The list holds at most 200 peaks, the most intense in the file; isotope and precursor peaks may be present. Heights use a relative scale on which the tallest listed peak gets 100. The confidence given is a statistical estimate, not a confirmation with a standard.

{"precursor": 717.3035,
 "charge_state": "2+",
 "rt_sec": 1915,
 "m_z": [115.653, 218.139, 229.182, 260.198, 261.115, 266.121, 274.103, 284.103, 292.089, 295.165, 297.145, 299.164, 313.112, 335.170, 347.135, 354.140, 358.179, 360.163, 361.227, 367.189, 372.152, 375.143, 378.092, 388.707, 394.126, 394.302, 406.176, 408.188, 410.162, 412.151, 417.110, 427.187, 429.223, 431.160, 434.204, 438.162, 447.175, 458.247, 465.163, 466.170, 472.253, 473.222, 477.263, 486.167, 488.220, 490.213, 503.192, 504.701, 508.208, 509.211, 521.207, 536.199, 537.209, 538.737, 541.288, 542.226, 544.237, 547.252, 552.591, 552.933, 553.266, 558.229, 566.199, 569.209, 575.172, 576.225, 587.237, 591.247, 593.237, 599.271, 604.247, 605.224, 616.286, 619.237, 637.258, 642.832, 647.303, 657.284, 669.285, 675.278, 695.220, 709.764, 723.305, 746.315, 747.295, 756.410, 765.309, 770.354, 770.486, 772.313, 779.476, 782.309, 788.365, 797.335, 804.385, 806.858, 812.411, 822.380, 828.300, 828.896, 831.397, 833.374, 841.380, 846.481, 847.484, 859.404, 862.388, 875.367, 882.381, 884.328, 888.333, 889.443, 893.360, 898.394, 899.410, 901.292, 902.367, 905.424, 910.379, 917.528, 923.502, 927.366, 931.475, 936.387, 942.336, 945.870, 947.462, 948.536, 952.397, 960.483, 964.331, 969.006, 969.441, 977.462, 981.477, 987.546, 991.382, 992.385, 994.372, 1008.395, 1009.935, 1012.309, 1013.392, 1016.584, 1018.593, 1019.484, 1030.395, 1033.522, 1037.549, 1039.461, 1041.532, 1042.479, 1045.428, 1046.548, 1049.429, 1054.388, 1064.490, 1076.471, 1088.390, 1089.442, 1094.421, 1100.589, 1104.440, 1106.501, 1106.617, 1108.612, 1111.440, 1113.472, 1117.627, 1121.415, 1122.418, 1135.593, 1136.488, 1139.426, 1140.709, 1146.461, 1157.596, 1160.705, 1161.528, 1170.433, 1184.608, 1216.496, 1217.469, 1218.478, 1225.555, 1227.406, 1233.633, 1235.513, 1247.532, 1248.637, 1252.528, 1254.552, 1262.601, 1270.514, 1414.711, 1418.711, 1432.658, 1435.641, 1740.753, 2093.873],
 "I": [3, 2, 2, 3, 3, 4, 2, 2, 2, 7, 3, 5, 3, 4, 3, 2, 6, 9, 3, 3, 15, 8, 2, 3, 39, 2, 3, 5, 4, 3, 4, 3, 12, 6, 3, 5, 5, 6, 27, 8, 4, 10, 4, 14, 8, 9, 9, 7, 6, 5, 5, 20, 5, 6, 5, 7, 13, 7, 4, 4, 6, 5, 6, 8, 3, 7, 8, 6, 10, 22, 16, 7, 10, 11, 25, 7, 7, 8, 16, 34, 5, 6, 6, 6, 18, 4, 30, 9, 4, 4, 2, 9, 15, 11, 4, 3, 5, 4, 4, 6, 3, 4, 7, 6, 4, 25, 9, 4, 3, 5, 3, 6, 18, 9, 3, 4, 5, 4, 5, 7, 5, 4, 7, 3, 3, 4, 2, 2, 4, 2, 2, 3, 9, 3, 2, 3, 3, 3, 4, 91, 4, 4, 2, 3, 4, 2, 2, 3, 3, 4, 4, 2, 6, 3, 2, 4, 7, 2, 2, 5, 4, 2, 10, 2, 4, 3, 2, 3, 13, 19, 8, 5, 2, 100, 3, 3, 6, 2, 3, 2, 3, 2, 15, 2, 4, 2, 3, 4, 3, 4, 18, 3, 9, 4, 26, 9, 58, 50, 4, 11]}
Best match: DDYAATQQDMLY
Estimated probability: 0.99
Close rivals: none
PTMs: none | Elemental formula: C61H88N14O24S | Cleavages seen: 9 of 11 | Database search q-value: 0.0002 | Observed mass: 1432.592 Da | Cleavage: one end was not made by the enzyme | Order not shown by the fragments: D1-Y3
Matched peaks: 295.165 -> y2, 372.152 -> internal-QQD, 394.126 -> b3, 465.163 -> b4, 466.170 -> b4+i, 488.220 -> internal-QDML, 503.192 -> internal-QQDM, 508.208 -> a5, 536.199 -> b5, 619.237 -> b6-H2O, 637.258 -> b6, 669.285 -> y5, 747.295 -> b7-H2O, 765.309 -> b7, 797.335 -> y6, 875.367 -> b8-H2O, 893.360 -> b8, 898.394 -> y7, 952.397 -> y8-NH3, 969.441 -> y8, 991.382 -> b9-NH3, 992.385 -> b9-NH3+i, 1008.395 -> b9, 1111.440 -> a10, 1121.415 -> b10-H2O, 1122.418 -> b10-H2O+i, 1139.426 -> b10, 1235.513 -> b11-NH3, 1252.528 -> b11

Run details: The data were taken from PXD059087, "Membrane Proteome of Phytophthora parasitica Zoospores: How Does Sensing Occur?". organism=Phytophthora nicotianae. The sample: material: zoospore flagella membrane fraction; time: zoospore stage; medium: V8 liquid medium, then 2% water agar for 7 days, zoospores released in water; extract: membrane-enriched (Mem-PER), SDS-PAGE gel band in-gel tryptic digest. Protease: trypsin. The mass spectrometer used for acquisition was timsTOF Pro.